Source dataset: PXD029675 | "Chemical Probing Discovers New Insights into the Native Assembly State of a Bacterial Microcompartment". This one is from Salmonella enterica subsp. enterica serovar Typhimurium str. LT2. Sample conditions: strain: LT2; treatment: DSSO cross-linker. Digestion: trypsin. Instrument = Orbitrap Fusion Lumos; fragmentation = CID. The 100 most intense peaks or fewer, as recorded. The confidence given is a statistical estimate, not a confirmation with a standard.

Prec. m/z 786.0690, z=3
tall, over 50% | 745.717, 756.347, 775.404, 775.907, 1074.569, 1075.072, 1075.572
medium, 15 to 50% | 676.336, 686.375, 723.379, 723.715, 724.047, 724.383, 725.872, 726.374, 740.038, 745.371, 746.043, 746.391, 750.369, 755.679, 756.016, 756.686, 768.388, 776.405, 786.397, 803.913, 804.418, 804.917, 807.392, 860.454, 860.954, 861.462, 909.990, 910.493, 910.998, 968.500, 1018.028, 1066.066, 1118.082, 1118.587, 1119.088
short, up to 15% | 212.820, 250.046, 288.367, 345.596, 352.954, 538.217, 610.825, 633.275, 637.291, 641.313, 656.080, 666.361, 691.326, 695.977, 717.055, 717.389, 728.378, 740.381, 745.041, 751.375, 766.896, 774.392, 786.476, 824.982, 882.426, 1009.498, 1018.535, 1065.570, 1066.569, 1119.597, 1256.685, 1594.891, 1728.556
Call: HVFSGPNEAIDLAVVGIVDTLSC
Assignment confidence: good, 90%
Modifications: none; Chemical formula: C104H166N26O34S; Mass error: +3.0 ppm; Backbone bonds with an ion: 10 of 22; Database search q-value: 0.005; Measured neutral mass: 2355.185 Da; Stretches of unproven order: V2-A13, D19-T20
Peak identities:
mz,ion
538.217,y5
637.291,y6
676.336,b13++
725.872,b14++
726.374,b14++ iso1
740.381,y22+++
750.369,y7
751.375,y7 iso1
766.896,b15-NH3++
775.404,b15++
775.907,b15++ iso1
776.405,b15++ iso2
803.913,b16++
804.418,b16++ iso1
804.917,b16++ iso2
807.392,y8
860.454,b17++
860.954,b17++ iso1
861.462,b17++ iso2
909.990,b18++
910.493,b18++ iso1
910.998,b18++ iso2
1018.028,b20++
1018.535,b20++ iso1
1065.570,b21-H2O++
1066.066,b21-NH3++
1066.569,b21-NH3++ iso1
1074.569,b21++
1075.072,b21++ iso1
1075.572,b21++ iso2
1118.082,b22++
1118.587,b22++ iso1
1119.088,b22++ iso2
1119.597,b22++ iso3